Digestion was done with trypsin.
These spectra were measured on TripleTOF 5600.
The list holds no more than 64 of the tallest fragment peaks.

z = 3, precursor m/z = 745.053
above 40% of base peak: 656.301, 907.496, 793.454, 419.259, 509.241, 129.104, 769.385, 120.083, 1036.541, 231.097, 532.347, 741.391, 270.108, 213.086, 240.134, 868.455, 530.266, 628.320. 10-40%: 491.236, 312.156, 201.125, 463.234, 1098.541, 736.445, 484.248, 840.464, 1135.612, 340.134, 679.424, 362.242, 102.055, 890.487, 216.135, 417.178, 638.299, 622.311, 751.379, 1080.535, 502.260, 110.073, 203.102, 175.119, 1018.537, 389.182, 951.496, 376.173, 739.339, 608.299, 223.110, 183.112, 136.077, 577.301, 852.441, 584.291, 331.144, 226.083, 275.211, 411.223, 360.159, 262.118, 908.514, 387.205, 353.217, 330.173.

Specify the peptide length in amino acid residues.
The peptide has 21 residues.

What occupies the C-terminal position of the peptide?
Residue: lysine (K).

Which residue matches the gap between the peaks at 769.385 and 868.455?
The interval measures 99.070 and matches valine (V), residue mass 99.068.

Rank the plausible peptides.
- (pyro)-QKGPDFLVTEVENGGFLGSKK 99%

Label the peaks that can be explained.
y2 at 275.211, y3 at 362.242, y4 at 419.259, y5 at 532.347, y6 at 679.424, y7 at 736.445, y8 at 793.454, y9 at 907.496, y10 at 1036.541, y11 at 1135.612, b2 at 240.134, b5 at 509.241, b6 at 656.301, b7 at 769.385, b8 at 868.455, b10 at 1098.541, y4-H2O²⁺ at 201.125, y9-NH3 at 890.487, y10-H2O at 1018.537, b2-NH3 at 223.110, b6-H2O at 638.299, b7-H2O at 751.379, b9-H2O at 951.496, b10-H2O at 1080.535, a7 at 741.391, a8 at 840.464, int(TE-CO) at 203.102, int(PD) at 213.086, int(SK) at 216.135, int(TE) at 231.097, int(GGF) at 262.118, int(GPD) at 270.108, int(GPDF) at 417.178, imm. E at 102.055, imm. F at 120.083

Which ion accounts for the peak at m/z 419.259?
Peak at m/z 419.259, assigned y4: the last 4 residues (GSKK), charge 1+.